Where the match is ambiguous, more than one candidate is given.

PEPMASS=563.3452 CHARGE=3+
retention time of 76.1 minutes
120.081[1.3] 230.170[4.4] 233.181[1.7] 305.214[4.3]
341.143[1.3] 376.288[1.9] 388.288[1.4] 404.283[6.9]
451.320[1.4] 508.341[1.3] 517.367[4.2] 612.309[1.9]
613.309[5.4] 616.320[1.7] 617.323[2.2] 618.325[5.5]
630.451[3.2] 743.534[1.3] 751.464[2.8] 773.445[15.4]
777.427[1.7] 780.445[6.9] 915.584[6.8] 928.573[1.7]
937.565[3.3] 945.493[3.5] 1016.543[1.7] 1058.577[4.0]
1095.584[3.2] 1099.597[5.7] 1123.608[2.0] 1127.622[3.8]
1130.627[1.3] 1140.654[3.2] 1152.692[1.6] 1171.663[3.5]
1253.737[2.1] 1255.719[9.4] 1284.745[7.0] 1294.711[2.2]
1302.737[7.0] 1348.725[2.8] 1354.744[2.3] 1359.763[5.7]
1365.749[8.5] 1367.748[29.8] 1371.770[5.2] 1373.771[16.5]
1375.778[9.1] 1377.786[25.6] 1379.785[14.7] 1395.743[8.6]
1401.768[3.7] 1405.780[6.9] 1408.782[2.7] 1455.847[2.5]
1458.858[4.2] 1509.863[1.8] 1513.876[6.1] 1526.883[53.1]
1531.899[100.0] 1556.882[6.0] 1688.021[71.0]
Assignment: [TMTpro]-VIILGDSGVGK[TMTpro] with a sodium ion in place of a proton (+21.982 Da) (unlocalised)
Reliability: 40%
Measured neutral mass: 1687.014 Da
Marked peaks:
305.214 whole tag
376.288 a1
404.283 b1
451.320 y1
508.341 y2
517.367 b2
630.451 b3
743.534 b4
751.464 y5
937.565 b6
945.493 y7
1058.577 y8
1171.663 y9
1284.745 y10
1688.021 precursor

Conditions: The material is from Rattus norvegicus. Sample details: material: hippocampus; time: young adult (8 weeks old at start); tmt mix: ethanol gavage and water gavage rats; fraction: 15. Digestion of the proteins employed trypsin. Analysis was carried out on Q Exactive HF.